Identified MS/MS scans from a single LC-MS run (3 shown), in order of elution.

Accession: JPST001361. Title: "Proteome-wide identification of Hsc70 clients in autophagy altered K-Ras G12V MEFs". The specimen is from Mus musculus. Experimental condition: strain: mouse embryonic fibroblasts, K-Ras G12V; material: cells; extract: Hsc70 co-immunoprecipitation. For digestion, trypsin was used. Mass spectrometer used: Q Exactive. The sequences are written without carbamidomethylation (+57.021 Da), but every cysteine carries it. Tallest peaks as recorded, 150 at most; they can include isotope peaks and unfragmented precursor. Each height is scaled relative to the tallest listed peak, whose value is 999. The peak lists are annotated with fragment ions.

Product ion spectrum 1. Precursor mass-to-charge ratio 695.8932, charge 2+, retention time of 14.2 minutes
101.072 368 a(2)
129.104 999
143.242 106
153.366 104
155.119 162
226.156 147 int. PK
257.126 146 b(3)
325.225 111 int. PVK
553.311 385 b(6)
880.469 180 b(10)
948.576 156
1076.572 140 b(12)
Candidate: GAQAPKGAQAPVKAP
ID confidence: very likely
Share of listed intensity explained: 49%
Order taken from the database: G1-Q3, A4-K6, G7-A10, P11-V12, K13-P15

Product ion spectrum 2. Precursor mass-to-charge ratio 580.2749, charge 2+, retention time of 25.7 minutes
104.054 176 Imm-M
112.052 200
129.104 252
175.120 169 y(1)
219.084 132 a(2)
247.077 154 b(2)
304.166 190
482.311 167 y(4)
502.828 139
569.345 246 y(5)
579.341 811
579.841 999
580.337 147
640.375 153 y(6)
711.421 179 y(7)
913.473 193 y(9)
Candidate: MDSDAASPLPR
ID confidence: near certain
Share of listed intensity explained: 36%
Protein: Pleckstrin homology-like domain family B member 1 (Phldb1, Q6PDH0)
Order taken from the database: M1-D2, S3-D4, P8-P10

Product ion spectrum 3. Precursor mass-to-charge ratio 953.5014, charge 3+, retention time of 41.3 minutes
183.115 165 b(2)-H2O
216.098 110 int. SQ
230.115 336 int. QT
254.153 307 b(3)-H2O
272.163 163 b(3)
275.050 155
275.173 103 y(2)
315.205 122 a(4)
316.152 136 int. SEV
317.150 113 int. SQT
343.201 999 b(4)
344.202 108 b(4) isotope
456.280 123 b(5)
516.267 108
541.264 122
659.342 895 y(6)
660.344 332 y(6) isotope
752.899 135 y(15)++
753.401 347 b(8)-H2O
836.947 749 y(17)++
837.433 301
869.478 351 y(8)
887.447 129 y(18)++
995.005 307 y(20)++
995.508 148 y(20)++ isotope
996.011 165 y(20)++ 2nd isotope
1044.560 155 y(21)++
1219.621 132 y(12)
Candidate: LSAAISEVVSQTPAPSTHAAAPLPGTEQK
ID confidence: very likely
Share of listed intensity explained: 91%
Protein: Calpastatin (Cast, P51125)
Order taken from the database: L1-A3, S6-V8, S10-Q11, P13-A14, P15-T17, H18-A21, P22-L23, P24-E27, Q28-K29